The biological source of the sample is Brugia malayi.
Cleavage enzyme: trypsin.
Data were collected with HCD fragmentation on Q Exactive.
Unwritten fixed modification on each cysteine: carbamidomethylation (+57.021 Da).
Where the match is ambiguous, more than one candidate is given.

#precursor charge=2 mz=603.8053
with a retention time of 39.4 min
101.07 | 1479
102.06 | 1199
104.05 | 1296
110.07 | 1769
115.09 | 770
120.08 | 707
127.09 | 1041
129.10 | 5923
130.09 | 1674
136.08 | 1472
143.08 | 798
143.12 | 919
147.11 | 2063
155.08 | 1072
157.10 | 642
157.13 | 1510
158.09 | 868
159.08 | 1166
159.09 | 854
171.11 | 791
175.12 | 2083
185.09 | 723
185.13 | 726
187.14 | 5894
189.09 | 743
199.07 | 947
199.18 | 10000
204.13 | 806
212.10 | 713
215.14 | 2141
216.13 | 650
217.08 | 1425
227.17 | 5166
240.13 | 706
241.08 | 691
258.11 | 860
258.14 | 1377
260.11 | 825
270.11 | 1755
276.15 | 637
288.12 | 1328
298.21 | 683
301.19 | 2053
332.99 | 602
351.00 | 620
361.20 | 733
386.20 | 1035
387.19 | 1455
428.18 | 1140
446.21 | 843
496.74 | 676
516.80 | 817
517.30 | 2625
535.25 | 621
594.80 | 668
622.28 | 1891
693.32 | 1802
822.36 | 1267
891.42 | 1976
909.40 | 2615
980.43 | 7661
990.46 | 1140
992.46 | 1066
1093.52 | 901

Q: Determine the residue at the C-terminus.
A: Lysine, written K.

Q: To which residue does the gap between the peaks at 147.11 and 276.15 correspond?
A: gap=129.04; residue=glutamate (E); residue mass=129.04

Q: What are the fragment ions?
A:
101.07: immonium Q
102.06: immonium E
104.05: immonium M
129.10: y1-H2O
130.09: y1-NH3
147.11: y1
157.13: internal LA-CO
159.08: internal AS
185.13: internal LA
189.09: internal SE-CO
199.07: internal SE-H2O
199.18: a2
217.08: internal SE
227.17: b2
258.11: internal QE
258.14: y2-H2O
260.11: internal MQ
270.11: internal ASE-H2O
276.15: y2
288.12: internal ASE
298.21: b3
386.20: y3-H2O
387.19: y3-NH3
535.25: y4
594.80: precursor-H2O++
622.28: y5
693.32: y6
822.36: y7
909.40: y8
980.43: y9
1093.52: y10

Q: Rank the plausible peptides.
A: ILASEASMQEK (99%)

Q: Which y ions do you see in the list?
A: y1, y2, y4, y5, y6, y7, y8, y9 and y10.

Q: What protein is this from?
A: BMA-STL-1 (bma-stl-1, A0A0J9Y712), residues 239 to 249.